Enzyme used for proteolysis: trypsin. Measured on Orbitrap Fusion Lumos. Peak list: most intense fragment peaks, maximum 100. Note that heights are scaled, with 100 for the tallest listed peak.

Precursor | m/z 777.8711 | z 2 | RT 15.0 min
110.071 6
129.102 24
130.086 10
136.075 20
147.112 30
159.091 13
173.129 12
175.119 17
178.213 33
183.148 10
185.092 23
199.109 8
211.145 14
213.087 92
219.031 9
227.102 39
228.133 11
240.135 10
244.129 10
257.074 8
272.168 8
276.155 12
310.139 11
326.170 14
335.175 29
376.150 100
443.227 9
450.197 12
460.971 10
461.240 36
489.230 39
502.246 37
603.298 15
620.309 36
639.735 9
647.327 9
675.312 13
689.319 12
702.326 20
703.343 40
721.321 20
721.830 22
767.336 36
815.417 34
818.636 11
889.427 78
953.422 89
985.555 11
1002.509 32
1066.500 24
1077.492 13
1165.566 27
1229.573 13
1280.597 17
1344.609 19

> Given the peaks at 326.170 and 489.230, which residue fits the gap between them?
The separation is 163.060, consistent with tyrosine (Y) at residue mass 163.063.

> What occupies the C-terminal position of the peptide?
K (lysine).

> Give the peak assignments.
y1 (147.112), y3 (335.175), y4 (450.197), y6 (620.309), y7 (767.336), y8 (953.422), y9 (1066.500), y10 (1229.573), y11 (1344.609), y12^2+ (721.321), b2 (211.145), b3 (326.170), b4 (489.230), y1-H2O (129.102), y1-NH3 (130.086), y7-CH4SO (703.343), y9-CH4SO (1002.509), y10-CH4SO (1165.566), y11-CH4SO (1280.597), a2 (183.148), a4 (461.240), PDY internal (376.150), PDYLW internal (675.312), Y immonium (136.075), W immonium (159.091)

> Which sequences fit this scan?
IPDYLWM[Oxidation]GLDGMK
Confidence: 0.99
Lower-ranked matches: none found

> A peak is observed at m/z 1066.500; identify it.
Peak at m/z 1066.500, assigned y9: the last 9 residues (LWMGLDGMK), charge 1+.

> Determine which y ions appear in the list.
y1, y3, y4, y6, y7, y8, y9, y10, y11 and y12.

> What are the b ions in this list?
b2, b3 and b4.